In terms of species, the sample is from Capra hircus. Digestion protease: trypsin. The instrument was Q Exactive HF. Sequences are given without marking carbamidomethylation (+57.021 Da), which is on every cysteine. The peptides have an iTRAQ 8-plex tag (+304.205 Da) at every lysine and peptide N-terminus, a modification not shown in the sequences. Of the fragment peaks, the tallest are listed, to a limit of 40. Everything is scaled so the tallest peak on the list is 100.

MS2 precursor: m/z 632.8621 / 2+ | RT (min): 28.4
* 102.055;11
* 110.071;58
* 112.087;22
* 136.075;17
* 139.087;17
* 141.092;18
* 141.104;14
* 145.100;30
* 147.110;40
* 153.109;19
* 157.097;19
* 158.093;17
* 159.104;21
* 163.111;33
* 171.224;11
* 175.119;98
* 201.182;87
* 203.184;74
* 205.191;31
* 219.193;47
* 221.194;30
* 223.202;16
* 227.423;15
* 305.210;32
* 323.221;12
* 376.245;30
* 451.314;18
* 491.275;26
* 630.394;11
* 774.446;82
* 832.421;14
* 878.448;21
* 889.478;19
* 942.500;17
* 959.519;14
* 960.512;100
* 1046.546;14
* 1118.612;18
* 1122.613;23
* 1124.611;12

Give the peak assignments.
- 175.12: y1
- 630.39: y6
- 774.45: y8
- 889.48: y9
- 376.25: b1
- 491.28: b2
- 878.45: b7
- 158.09: y1-NH3
- 959.52: b8-H2O
- 112.09: imm R-NH3
- 305.21: cleaved tag

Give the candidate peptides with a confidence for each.
ADGSGSVVLR (very high, 99%)